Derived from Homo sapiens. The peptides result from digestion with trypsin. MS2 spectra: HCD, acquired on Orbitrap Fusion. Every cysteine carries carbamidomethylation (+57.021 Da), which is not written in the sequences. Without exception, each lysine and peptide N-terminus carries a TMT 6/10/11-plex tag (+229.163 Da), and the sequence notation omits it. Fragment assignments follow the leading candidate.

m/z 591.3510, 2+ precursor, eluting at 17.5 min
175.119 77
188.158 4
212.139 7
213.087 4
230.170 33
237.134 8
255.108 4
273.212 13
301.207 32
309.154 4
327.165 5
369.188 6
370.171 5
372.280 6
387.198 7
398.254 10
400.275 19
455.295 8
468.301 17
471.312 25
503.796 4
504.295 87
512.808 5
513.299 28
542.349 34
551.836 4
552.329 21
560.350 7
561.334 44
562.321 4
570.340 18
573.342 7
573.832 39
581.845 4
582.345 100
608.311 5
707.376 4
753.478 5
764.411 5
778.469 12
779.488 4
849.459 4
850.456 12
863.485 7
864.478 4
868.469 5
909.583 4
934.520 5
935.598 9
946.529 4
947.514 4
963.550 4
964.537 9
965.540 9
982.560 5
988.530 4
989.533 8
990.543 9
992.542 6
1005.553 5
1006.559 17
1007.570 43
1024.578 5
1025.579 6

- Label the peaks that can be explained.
  175.12 y1 +R; 387.20 y3 +PD; 301.21 b1 +A; 400.28 b2 +V; 471.31 b3 +A; 542.35 b4 +A; 398.25 b6++ +PR; 504.30 b8++ +PD; 369.19 y3-H2O; 370.17 y3-NH3; 764.41 y7-H2O; 863.49 y8-H2O; 778.47 b6-NH3; 273.21 a1; 372.28 a2; 582.35 p-H2O++; 213.09 int. PD; 230.17 intact tag

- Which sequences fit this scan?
  AVAAPRPDR - very high, 99%

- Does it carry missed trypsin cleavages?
  No, none.